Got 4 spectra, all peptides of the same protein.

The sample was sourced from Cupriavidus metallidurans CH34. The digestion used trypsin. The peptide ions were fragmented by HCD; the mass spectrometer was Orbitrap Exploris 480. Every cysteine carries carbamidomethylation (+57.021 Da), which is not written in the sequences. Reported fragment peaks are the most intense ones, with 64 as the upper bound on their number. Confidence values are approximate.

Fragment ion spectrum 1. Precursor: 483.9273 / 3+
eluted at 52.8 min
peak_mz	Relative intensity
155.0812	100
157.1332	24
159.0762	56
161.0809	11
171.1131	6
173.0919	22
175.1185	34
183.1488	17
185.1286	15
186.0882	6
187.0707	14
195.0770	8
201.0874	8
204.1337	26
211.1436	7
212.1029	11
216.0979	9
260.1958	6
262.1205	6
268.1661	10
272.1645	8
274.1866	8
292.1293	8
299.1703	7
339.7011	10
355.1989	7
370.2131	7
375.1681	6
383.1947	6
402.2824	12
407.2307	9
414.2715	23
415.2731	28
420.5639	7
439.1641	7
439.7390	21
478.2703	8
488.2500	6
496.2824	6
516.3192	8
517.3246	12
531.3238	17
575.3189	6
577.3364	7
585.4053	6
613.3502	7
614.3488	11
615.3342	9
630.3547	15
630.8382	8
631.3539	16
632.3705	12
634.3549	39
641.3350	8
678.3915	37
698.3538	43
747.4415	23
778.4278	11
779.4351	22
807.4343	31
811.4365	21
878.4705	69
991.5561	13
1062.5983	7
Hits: {"ATQSAIAEFEVKR": 0.99}
Fragment annotation:
- b2-H2O, 155.0812
- b2, 173.0919
- y1, 175.1185
- y5^2, 339.7011
- y3, 402.2824
- y7^2, 439.7390
- y8^2, 496.2824
- y4, 531.3238
- y10^2, 575.3189
- y11-NH3^2, 630.8382
- y5, 678.3915
- y6, 807.4343
- y7, 878.4705
- y8, 991.5561
- y9, 1062.5983
Probable second peptide in the scan: GPLGYAM[Oxidation]IK [z=2] - y2 260.1958, b3 268.1661, y3 407.2307, y4 478.2703, b5 488.2500, y5 641.3350, y6 698.3538, y7 811.4365

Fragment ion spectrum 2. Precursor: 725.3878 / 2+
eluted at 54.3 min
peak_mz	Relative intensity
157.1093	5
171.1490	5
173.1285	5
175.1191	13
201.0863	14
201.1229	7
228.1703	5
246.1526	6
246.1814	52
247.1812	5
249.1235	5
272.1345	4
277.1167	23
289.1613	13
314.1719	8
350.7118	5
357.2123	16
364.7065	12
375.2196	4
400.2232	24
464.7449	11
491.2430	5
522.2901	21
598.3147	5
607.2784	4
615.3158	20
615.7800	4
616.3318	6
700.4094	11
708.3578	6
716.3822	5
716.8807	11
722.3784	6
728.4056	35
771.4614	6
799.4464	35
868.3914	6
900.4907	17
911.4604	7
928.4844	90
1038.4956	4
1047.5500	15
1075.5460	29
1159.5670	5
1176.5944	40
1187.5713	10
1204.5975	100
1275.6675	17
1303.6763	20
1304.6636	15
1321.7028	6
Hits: {"RATQSAIAEFEVK": 0.99}
Fragment annotation:
- internal AE, 201.0863
- y2-H2O, 228.1703
- y2, 246.1814
- internal EF-CO, 249.1235
- internal EF, 277.1167
- internal IAE, 314.1719
- y3-H2O, 357.2123
- b7^2, 364.7065
- y3, 375.2196
- b8^2, 400.2232
- b9^2, 464.7449
- y4, 522.2901
- b6, 615.3158
- a7, 700.4094
- p-H2O^2, 716.3822
- p-NH3^2, 716.8807
- y6, 722.3784
- b7, 728.4056
- b8, 799.4464
- a9, 900.4907
- b9-NH3, 911.4604
- b9, 928.4844
- b10, 1075.5460
- a11, 1176.5944
- b11-NH3, 1187.5713
- b11, 1204.5975
- y12-H2O, 1275.6675
- b12, 1303.6763

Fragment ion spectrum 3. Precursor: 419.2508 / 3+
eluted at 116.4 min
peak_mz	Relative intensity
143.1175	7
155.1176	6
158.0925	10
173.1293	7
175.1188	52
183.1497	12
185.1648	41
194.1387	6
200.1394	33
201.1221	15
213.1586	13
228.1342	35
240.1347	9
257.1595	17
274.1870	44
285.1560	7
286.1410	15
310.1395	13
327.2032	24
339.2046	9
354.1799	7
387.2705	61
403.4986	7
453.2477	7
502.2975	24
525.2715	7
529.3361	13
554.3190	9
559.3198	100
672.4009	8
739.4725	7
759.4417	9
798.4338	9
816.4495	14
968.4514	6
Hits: {"VINLGSLGDIVR": 0.99}
Fragment annotation:
- y1-NH3, 158.0925
- internal SL-CO, 173.1293
- y1, 175.1188
- a2, 185.1648
- y3^2, 194.1387
- internal IN-CO, 200.1394
- internal SL, 201.1221
- b2, 213.1586
- internal IN, 228.1342
- y2-NH3, 257.1595
- y2, 274.1870
- internal NLG, 285.1560
- internal LGD, 286.1410
- b3, 327.2032
- y3, 387.2705
- y4, 502.2975
- y5, 559.3198
- y6, 672.4009
- y7, 759.4417
- y8, 816.4495

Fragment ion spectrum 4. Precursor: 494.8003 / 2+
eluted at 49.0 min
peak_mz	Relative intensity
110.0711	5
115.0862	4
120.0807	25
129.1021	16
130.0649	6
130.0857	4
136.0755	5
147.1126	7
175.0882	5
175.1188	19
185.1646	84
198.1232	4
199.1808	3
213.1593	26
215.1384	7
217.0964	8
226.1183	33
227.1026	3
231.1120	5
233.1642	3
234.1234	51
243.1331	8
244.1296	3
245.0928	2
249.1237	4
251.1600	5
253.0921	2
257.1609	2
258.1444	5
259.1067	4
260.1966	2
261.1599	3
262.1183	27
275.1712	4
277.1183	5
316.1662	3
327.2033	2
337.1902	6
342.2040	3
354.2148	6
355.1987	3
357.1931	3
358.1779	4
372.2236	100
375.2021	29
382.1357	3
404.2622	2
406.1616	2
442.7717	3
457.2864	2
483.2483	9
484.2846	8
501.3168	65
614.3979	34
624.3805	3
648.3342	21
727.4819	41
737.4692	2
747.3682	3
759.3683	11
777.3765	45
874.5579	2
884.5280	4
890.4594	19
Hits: {"NFLIPTKR": 0.99}
Fragment annotation:
- imm(F), 120.0807
- y1, 175.1188
- a2, 234.1234
- b2-NH3, 245.0928
- y4^2, 251.1600
- b2, 262.1183
- internal PTK, 327.2033
- b3-H2O, 357.1931
- b3-NH3, 358.1779
- b3, 375.2021
- y3, 404.2622
- y4-NH3, 484.2846
- y4, 501.3168
- y5, 614.3979
- y6, 727.4819
- y7, 874.5579
Probable second peptide in the scan: VLEFEPQK [z=2] - y1 147.1126, b2 213.1593, y2 275.1712, b3 342.2040, y3 372.2236, y5 648.3342, y6 777.3765, y7 890.4594

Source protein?
Large ribosomal subunit protein bL9 (rplI, Q1LLX1).

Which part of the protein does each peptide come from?
VINLGSLGDIVR (9-20), NFLIPTKR (28-35), RATQSAIAEFEVK (38-50), ATQSAIAEFEVKR (39-51).

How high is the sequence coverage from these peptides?
Out of 150 residues, 34; that is 23%.